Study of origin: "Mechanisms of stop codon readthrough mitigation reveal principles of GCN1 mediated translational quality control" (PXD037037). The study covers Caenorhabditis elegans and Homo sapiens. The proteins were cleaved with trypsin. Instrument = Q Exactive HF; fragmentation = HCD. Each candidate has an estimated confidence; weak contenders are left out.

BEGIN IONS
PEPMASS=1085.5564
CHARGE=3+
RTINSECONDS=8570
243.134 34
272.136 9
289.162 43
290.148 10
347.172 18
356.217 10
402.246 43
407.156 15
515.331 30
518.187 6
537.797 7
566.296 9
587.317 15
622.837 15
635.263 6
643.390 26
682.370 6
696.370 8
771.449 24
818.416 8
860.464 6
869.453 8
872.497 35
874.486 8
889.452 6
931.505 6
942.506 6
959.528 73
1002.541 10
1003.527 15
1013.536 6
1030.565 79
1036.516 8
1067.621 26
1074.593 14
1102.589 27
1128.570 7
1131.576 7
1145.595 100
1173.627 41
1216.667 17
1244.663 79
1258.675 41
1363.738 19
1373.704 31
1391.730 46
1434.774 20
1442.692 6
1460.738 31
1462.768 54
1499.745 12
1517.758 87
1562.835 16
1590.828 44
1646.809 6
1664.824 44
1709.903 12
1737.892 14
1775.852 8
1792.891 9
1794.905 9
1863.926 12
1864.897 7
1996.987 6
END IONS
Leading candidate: LELAQYREVAAFAQFGSDLDASTQQLLNR
Probability correct: 99%
Modified residues: none
Theoretical neutral mass: 3253.6368 Da
Intensity explained: 92%
Source protein: ATP synthase subunit alpha, mitochondrial (atp-1, Q9XXK1)
Position in protein: 420-448
Order not shown by the fragments: L1-E2, A4-R7, N28-R29
Ions assigned: y2+ at 289.162; y3+ at 402.246; y4+ at 515.331; y5+ at 643.390; y6+ at 771.449; y7+ at 872.497; y8+ at 959.528; y9+ at 1030.565; y10+ at 1145.595; y11+ at 1258.675; y12+ at 1373.704; y13+ at 1460.738; y14+ at 1517.758; y15+ at 1664.824; y16+ at 1792.891; y17+ at 1863.926; b2+ at 243.134; b3+ at 356.217; b7+ at 874.486; b8+ at 1003.527; b9+ at 1102.589; b10+ at 1173.627; b10++ at 587.317; b11+ at 1244.663; b11++ at 622.837; b12+ at 1391.730; b12++ at 696.370; b13+ at 1462.768; b14+ at 1590.828; b15+ at 1737.892; b15++ at 869.453; b16+ at 1794.905; b18+ at 1996.987; y2-NH3+ at 272.136; y8-NH3+ at 942.506; y9-NH3+ at 1013.536; y10-NH3+ at 1128.570; y14-H2O+ at 1499.745; y15-H2O+ at 1646.809; y16-NH3+ at 1775.852; b16-NH3++ at 889.452; a9+ at 1074.593; a11+ at 1216.667; a12+ at 1363.738; a13+ at 1434.774; a14+ at 1562.835; a15+ at 1709.903; int(AAF) at 290.148; int(FAQ) at 347.172; int(FGSD) at 407.156